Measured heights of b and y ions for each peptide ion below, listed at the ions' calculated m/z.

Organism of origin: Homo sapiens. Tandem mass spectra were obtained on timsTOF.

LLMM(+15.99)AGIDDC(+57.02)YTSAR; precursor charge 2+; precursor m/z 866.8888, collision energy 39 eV
333.1881, int 0.644 [y3];
358.2159, int 0.954 [b3];
434.2358, int 0.550 [y4];
505.2513, int 0.419 [b4];
576.2884, int 0.171 [b5];
597.2991, int 0.558 [y5];
633.3099, int 0.628 [b6];
746.3939, int 0.504 [b7];
757.3298, int 0.535 [y6];
861.4209, int 0.744 [b8];
872.3567, int 0.814 [y7];
987.3837, int 1.000 [y8];
1100.4677, int 0.922 [y9];
1157.4891, int 0.682 [y10];
1228.5262, int 0.333 [y11];
1375.5616, int 0.372 [y12];
1487.6215, int 0.326 [b13];
1558.6586, int 0.558 [b14]

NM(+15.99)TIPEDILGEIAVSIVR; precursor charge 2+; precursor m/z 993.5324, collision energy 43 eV
363.1333, int 0.693 [b3];
474.3035, int 0.887 [y4];
476.2173, int 1.000 [b4];
573.2701, int 0.452 [b5];
573.3719, int 0.557 [y5];
1510.8475, int 0.605 [y14];
1512.7615, int 0.274 [b14]

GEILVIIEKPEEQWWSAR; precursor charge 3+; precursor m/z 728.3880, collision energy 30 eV
300.1554, int 0.517 [b3];
333.1881, int 0.370 [y3];
413.2395, int 0.469 [b4];
481.7276, int 0.236 [y7^2];
512.3079, int 0.514 [b5];
519.2674, int 0.144 [y4];
594.7753, int 0.219 [y9^2];
625.3920, int 0.562 [b6];
658.8228, int 0.271 [y10^2];
705.3467, int 0.151 [y5];
723.3441, int 0.695 [y11^2];
738.4760, int 0.164 [b7];
739.9087, int 0.240 [b13^2];
779.8860, int 0.592 [y12^2];
832.9484, int 0.407 [b14^2];
833.4053, int 0.130 [y6];
836.4281, int 0.942 [y13^2];
867.5186, int 0.216 [b8];
885.9623, int 1.000 [y14^2];
942.5043, int 0.219 [y15^2];
962.4479, int 0.106 [y7];
999.0464, int 0.524 [y16^2];
1188.5432, int 0.130 [y9];
1221.7089, int 0.171 [b11];
1350.7515, int 0.212 [b12];
1445.6808, int 0.120 [y11]

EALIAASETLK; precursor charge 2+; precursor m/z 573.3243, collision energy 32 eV
201.0870, int 0.167 [b2];
260.1969, int 0.142 [y2];
314.1711, int 0.246 [b3];
361.2445, int 0.197 [y3];
427.2551, int 0.180 [b4];
490.2871, int 0.127 [y4];
498.2922, int 0.138 [b5];
577.3192, int 0.182 [y5];
648.3563, int 0.292 [y6];
656.3614, int 0.110 [b7];
719.3934, int 1.000 [y7];
785.4039, int 0.094 [b8];
832.4775, int 0.434 [y8];
945.5615, int 0.114 [y9];
1016.5986, int 0.051 [y10]

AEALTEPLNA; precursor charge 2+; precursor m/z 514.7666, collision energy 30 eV
201.0870, int 0.796 [b2];
204.0979, int 0.531 [y2];
272.1241, int 1.000 [b3];
317.1819, int 0.362 [y3];
385.2082, int 0.260 [b4];
414.2347, int 0.867 [y4];
486.2558, int 0.617 [b5];
543.2773, int 0.597 [y5];
615.2985, int 0.791 [b6];
644.3250, int 0.117 [y6];
712.3512, int 0.275 [b7];
757.4091, int 0.306 [y7];
825.4352, int 0.418 [b8];
828.4462, int 0.296 [y8];
939.4782, int 0.454 [b9]

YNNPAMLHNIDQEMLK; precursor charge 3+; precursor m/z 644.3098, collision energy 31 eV
260.1969, int 0.430 [y2];
278.1135, int 0.442 [b2];
391.2374, int 0.275 [y3];
392.1565, int 0.335 [b3];
564.2793, int 1.000 [y9^2];
620.8214, int 0.331 [y10^2];
648.3385, int 0.279 [y5];
686.3416, int 0.395 [y11^2];
691.2868, int 0.151 [b6];
706.3248, int 0.299 [b12^2];
721.8602, int 0.518 [y12^2];
763.3655, int 0.187 [y6];
770.3865, int 0.896 [y13^2];
770.8461, int 0.327 [b13^2];
804.3709, int 0.104 [b7];
827.4080, int 0.534 [y14^2];
876.4495, int 0.359 [y7];
884.4294, int 0.383 [y15^2];
990.4924, int 0.124 [y8];
1055.4728, int 0.319 [b9];
1127.5514, int 0.255 [y9];
1240.6354, int 0.155 [y10];
1371.6759, int 0.211 [y11]

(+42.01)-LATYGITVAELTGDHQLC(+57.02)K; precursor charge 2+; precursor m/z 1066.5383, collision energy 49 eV
307.1435, int 0.512 [y2];
328.1867, int 0.407 [b3];
548.2715, int 0.424 [b5];
548.2861, int 0.360 [y4];
661.3555, int 0.814 [b6];
762.4033, int 0.523 [b7];
800.3719, int 0.378 [y6];
857.3934, int 0.273 [y7];
861.4716, int 0.448 [b8];
932.5088, int 1.000 [b9];
958.4411, int 0.413 [y8];
1061.5514, int 0.378 [b10];
1071.5251, int 0.180 [y9];
1200.5677, int 0.221 [y10];
1271.6049, int 0.215 [y11];
1471.7209, int 0.215 [y13]